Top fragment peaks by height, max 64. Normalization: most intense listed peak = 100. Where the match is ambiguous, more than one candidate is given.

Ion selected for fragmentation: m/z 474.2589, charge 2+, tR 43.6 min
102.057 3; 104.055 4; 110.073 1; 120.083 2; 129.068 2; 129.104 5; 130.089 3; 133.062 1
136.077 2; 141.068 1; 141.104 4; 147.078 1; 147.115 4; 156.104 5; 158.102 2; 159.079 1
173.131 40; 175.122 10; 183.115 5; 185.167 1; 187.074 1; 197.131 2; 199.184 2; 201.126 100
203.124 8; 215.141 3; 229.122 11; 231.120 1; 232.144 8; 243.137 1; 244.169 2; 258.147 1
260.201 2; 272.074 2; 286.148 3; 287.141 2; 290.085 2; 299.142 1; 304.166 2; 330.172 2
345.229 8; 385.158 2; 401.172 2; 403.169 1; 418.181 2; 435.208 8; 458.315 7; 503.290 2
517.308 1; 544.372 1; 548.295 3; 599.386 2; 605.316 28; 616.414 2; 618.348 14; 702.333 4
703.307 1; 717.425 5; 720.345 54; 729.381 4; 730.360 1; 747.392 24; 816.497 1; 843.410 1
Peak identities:
175.122	y1
232.144	y2
345.229	y3
458.315	y4
618.348	y5
747.392	y6
201.126	b2
330.172	b3
729.381	y6-H2O
730.360	y6-NH3
183.115	b2-H2O
173.131	a2
215.141	LE-CO internal
243.137	LE internal
272.074	EC(cam)-H2O internal
290.085	EC(cam) internal
385.158	LEC(cam)-H2O internal
403.169	LEC(cam) internal
102.057	immonium E
Candidate sequences: {"SLEC(cam)IIGR": 0.99}
Formula: C39H70N12O13S
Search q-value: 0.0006
Protein match: ATP-dependent helicase/deoxyribonuclease subunit B (addB, A0A2X0QQK9)
Organism: Brochothrix thermosphacta
Precursor neutral mass: 946.503 Da
Residues the ladder does not order: S1-L2
Looks chimeric with: DIDGLMER (2+, m/z 474.73): b2 229.122, y2 304.166, b4 401.172, y3 435.208, y4 548.295, y5 605.316, y6 720.345

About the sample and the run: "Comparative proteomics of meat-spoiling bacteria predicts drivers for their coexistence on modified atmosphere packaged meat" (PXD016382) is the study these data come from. The proteins underwent trypsin digestion. Mass spectrometer: Q Exactive HF-X. Fragmentation method: HCD.